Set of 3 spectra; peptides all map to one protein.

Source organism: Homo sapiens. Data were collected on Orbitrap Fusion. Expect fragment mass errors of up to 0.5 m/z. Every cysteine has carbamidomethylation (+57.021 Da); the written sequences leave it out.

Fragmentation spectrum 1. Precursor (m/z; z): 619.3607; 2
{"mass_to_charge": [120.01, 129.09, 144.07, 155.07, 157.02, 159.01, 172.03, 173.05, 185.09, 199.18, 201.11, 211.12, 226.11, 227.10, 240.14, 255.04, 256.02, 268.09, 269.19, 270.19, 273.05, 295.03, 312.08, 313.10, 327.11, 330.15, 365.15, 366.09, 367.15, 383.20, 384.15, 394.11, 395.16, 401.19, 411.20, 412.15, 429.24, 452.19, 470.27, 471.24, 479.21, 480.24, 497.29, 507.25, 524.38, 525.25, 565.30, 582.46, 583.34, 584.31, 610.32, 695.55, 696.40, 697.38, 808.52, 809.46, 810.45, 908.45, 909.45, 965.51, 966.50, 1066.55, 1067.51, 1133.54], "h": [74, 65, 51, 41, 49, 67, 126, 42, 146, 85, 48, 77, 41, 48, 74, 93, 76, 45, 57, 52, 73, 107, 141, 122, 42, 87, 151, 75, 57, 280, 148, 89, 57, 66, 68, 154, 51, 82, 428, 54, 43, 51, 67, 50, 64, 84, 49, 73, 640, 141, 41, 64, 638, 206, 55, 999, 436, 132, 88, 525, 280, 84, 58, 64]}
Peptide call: NGTGVLILSPTR[Label:13C(6)15N(4)] (prob. 0.99)
Matched peaks:
144.07 → a2
155.07 → b2-NH3
172.03 → b2
185.09 → y1
255.04 → b3-H2O
268.09 → y2-H2O
269.19 → y2-NH3
273.05 → b3
312.08 → b4-H2O
330.15 → b4
365.15 → y3-H2O
383.20 → y3
401.19 → a5
411.20 → b5-H2O
412.15 → b5-NH3
429.24 → b5
452.19 → y4-H2O
470.27 → y4
471.24 → y4 isotope
524.38 → b6-H2O
525.25 → b6-NH3
565.30 → y5-H2O
583.34 → y5
584.31 → y5 isotope
610.32 → precursor-H2O++
696.40 → y6
697.38 → y6 isotope
809.46 → y7
810.45 → y7 isotope
908.45 → y8
909.45 → y8 isotope
965.51 → y9
966.50 → y9 isotope
1066.55 → y10
1067.51 → y10 isotope

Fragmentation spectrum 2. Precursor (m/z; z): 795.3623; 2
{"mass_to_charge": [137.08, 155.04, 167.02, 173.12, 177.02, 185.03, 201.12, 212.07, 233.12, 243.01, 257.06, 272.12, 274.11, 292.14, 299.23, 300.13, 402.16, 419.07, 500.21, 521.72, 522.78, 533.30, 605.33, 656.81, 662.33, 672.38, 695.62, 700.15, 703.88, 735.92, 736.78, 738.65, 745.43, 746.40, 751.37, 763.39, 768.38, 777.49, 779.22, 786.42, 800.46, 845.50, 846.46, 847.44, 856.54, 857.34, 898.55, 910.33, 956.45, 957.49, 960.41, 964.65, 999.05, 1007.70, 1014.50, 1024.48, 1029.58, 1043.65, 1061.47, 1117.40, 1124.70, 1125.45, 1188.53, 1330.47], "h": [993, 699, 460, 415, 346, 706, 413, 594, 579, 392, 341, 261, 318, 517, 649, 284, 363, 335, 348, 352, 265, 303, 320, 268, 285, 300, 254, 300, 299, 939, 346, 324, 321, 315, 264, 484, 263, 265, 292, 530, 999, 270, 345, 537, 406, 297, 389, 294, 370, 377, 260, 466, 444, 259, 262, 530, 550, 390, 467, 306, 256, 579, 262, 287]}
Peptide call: EMGFTNM[Oxidation]TEIQHK[Label:13C(6)15N(2)] (prob. 0.99)
Matched peaks:
137.08 → y1-H2O
155.04 → y1
233.12 → a2
243.01 → b2-H2O
274.11 → y2-H2O
292.14 → y2
402.16 → y3-H2O
533.30 → y4
662.33 → y5
763.39 → y6
786.42 → precursor-H2O++
910.33 → y7 or b8-H2O
1024.48 → y8
1125.45 → y9

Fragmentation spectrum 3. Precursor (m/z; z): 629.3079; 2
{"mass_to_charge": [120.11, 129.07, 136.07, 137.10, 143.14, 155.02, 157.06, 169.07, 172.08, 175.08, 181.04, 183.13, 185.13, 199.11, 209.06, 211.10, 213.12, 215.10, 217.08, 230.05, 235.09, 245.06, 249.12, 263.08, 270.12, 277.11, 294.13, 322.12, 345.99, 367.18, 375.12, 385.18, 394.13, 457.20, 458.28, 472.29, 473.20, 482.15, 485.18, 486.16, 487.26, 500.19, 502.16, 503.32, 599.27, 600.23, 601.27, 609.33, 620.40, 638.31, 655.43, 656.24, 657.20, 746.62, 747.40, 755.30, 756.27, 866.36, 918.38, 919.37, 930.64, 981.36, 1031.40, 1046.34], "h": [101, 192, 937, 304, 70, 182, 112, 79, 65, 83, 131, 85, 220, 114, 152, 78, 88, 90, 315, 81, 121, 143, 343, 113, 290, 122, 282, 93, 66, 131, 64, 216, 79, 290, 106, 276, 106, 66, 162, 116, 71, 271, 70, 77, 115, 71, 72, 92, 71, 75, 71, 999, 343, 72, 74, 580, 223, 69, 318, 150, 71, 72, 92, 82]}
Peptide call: EPLYVGVDDDK[Label:13C(6)15N(2)] (prob. 0.99)
Matched peaks:
136.07 → Y immonium
155.02 → y1
199.11 → a2
209.06 → b2-H2O
270.12 → y2
322.12 → b3-H2O
367.18 → y3-H2O
385.18 → y3
482.15 → y4-H2O
485.18 → b4-H2O
500.19 → y4
503.32 → b4
599.27 → y5
620.40 → precursor-H2O++
638.31 → y6-H2O
656.24 → y6
657.20 → y6 isotope
755.30 → y7
756.27 → y7 isotope
918.38 → y8
919.37 → y8 isotope
1031.40 → y9

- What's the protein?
  ATP-dependent RNA helicase DDX18 (DDX18, Q9NVP1).

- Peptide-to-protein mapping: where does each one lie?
  EMGFTNMTEIQHK (196-208), NGTGVLILSPTR (250-261), EPLYVGVDDDK (382-392).

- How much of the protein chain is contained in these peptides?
  Coverage by residue: 36 of 670 (5%).